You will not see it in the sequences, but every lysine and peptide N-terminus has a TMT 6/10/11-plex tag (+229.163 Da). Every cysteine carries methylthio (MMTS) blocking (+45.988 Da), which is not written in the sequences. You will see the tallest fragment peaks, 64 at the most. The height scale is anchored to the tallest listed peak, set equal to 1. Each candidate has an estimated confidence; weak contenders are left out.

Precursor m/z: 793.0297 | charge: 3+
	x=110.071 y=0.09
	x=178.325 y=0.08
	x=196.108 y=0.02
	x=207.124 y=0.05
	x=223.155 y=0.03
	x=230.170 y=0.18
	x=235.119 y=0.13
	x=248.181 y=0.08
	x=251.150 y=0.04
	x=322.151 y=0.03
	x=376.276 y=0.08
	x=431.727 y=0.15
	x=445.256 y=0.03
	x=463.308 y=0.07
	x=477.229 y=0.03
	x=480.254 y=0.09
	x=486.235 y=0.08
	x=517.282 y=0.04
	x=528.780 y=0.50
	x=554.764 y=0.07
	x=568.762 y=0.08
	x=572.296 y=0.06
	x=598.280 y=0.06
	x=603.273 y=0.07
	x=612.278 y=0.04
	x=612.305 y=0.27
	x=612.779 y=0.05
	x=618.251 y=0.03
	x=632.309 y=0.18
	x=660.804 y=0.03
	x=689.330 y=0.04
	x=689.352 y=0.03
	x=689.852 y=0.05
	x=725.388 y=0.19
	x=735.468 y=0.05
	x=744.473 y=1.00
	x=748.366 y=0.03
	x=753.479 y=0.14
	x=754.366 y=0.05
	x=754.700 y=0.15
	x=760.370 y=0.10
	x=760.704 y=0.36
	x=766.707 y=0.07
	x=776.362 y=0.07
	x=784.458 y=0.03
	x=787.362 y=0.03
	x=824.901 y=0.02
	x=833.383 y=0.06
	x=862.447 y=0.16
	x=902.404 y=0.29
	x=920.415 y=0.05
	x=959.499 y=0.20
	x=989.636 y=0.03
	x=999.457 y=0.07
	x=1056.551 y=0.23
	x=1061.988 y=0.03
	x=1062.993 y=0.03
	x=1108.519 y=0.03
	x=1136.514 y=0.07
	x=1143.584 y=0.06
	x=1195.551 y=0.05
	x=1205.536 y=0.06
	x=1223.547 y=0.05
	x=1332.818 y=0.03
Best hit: GTEDGSGS(ph)PHSPPHLCSK - high
Molecular formula: C90[13C]8H156N25[15N]2O35PS2 | Monoisotopic mass: 2376.0645 Da | Precursor mass error: +1.2 ppm | Explained intensity: 58% | From protein: Serine/threonine-protein kinase WNK1 (Wnk1, P83741) | Species: Mus musculus | Order not shown by the fragments: G1-E3, P9-H10
Assignments:
110.071	immonium H
207.124	int(PH-CO)
223.155	y2-H2O^2+
230.170	cleaved tag
235.119	int(PH)
251.150	int(HL)
322.151	int(PHS)
376.276	y1
431.727	y5^2+
445.256	int(PPHL)
463.308	y2
480.254	y6^2+
517.282	b3
528.780	y7^2+
568.762	b10-H3PO4^2+
572.296	y8^2+
612.278	b11-H3PO4^2+
612.305	y3
612.779	b11-H3PO4^2+ isotope
632.309	b4
660.804	b12-H3PO4^2+
689.330	b5
689.352	y10^2+
725.388	y4
748.366	a6
760.370	precursor-H3PO4^3+
776.362	b6
833.383	b7
862.447	y5
902.404	b8-H3PO4
959.499	y6
999.457	b9-H3PO4
1056.551	y7
1136.514	b10-H3PO4
1143.584	y8
1223.547	b11-H3PO4

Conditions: Organism(s): Mus musculus. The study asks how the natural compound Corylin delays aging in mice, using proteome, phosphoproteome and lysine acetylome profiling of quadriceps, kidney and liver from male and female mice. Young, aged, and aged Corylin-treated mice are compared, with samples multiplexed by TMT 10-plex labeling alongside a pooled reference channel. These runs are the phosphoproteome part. The protease here was trypsin. Spectra were acquired on Orbitrap Fusion Lumos.